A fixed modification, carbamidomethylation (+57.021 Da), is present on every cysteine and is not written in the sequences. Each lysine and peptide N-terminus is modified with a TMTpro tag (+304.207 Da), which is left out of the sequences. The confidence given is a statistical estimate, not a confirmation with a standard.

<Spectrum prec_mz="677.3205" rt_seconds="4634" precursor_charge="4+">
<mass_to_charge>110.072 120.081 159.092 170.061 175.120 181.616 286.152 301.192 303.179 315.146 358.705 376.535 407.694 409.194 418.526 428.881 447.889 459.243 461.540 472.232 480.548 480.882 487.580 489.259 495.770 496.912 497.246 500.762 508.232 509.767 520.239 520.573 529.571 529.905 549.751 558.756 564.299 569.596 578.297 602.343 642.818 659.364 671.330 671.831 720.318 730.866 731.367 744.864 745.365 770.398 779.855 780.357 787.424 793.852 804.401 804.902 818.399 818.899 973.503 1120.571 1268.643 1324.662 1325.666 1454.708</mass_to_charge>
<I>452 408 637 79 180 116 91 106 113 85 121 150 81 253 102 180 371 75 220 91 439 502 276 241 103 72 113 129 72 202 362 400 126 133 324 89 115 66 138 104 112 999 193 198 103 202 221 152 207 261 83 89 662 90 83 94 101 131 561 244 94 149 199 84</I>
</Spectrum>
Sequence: RAS(ph)DSNTHEGFFWQGLWQR [high]
Elemental formula: C112[13C]7H170N33[15N]2O36P | Calculated mass: 2705.2461 Da | Mass error: +2.5 ppm | Explained intensity: 72% | Bonds covered: 14 of 18 | Residues the ladder does not order: R1-D4, S5-N6
Ions assigned:
mz,ion
110.072,imm(H)
120.081,imm(F)
159.092,imm(W)
175.120,y1+
286.152,y2-NH3+
301.192,b3-H3PO4++
303.179,y2+
315.146,int. WQ
358.705,b4-H3PO4++
407.694,b4++
418.526,b8+++
459.243,b6-H3PO4++
461.540,b9+++
472.232,y3-NH3+
480.548,b10+++
480.882,b10+++ isotope
489.259,y3+
508.232,b6++
509.767,b7-H3PO4++
529.571,b11+++
529.905,b11+++ isotope
549.751,b7-H2O++
558.756,b7++
578.297,b8-H3PO4++
602.343,y4+
642.818,b9-H3PO4++
659.364,y5+
671.330,b10-H3PO4++
671.831,b10-H3PO4++ isotope
720.318,b10++
744.864,b11-H3PO4++
745.365,b11-H3PO4++ isotope
770.398,y6-NH3+
787.424,y6+
793.852,b11++
818.399,b12-H3PO4++
818.899,b12-H3PO4++ isotope
973.503,y7+
1120.571,y8+
1324.662,y10+
1325.666,y10+ isotope

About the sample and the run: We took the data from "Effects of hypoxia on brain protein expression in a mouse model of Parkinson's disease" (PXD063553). Species: Mus musculus. Experimental condition: strain: C57BL/6J; material: substantia nigra; extract: phosphopeptide enrichment (Fe-NTA); method: TMTpro multiplex, Orbitrap LC-MS/MS; mixed conditions: alpha-synuclein monomer or preformed fibril injection, normoxia (21% oxygen) or hypoxia (11% oxygen). Cleaved with trypsin. Dissociation method: HCD.